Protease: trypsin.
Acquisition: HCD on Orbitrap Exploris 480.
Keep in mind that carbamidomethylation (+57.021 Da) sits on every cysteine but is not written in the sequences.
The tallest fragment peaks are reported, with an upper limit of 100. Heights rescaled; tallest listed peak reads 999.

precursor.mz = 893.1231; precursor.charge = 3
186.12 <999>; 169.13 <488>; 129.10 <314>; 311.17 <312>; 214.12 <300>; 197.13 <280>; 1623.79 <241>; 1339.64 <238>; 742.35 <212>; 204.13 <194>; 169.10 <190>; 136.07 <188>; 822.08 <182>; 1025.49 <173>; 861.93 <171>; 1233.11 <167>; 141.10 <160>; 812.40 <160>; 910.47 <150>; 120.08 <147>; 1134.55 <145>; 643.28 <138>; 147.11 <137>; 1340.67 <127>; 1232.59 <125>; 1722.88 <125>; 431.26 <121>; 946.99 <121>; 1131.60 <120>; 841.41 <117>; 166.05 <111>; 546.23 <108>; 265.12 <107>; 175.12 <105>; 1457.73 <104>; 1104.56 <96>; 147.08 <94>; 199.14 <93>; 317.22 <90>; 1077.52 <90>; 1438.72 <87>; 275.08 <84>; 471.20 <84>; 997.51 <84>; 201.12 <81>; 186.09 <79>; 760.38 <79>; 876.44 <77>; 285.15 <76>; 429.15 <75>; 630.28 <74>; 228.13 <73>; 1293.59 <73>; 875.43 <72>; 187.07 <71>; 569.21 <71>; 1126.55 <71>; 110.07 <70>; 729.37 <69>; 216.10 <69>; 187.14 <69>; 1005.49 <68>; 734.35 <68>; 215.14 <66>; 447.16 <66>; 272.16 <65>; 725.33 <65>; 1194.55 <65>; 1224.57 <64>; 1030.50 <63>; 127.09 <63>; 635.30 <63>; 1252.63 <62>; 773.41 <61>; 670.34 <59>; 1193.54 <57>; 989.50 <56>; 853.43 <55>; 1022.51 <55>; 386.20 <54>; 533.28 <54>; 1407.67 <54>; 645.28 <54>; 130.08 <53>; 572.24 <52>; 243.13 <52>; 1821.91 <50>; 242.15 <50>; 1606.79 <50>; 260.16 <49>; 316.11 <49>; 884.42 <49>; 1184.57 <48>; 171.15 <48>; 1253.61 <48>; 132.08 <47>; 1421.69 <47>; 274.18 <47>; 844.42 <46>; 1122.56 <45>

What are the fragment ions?
- 110.07: imm(H)
- 129.10: y1-H2O
- 130.08: y1-NH3
- 147.11: y1
- 186.12: a2
- 204.13: y2
- 214.12: b2
- 272.16: int. TAV
- 285.15: int. VGQ
- 311.17: b3
- 317.22: y3
- 431.26: y4
- 447.16: int. NCTA
- 471.20: int. PVNC
- 572.24: int. PVNCT
- 643.28: int. PVNCTA
- 670.34: y12++
- 773.41: y7
- 812.40: y15++
- 822.08: y23+++
- 853.43: y16-NH3++
- 861.93: y16++
- 910.47: y8
- 946.99: y18++
- 997.51: y19++
- 1025.49: y9
- 1077.52: y20++
- 1134.55: y21++
- 1232.59: y23++
- 1252.63: y11
- 1339.64: y12
- 1407.67: b14-H2O
- 1421.69: y13-NH3
- 1438.72: y13
- 1606.79: y15-NH3
- 1623.79: y15
- 1722.88: y16
- 1821.91: y17

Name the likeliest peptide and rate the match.
NVPVNCTAVVGQVSNIDHENVNLGK
Estimated confidence: probable, 90%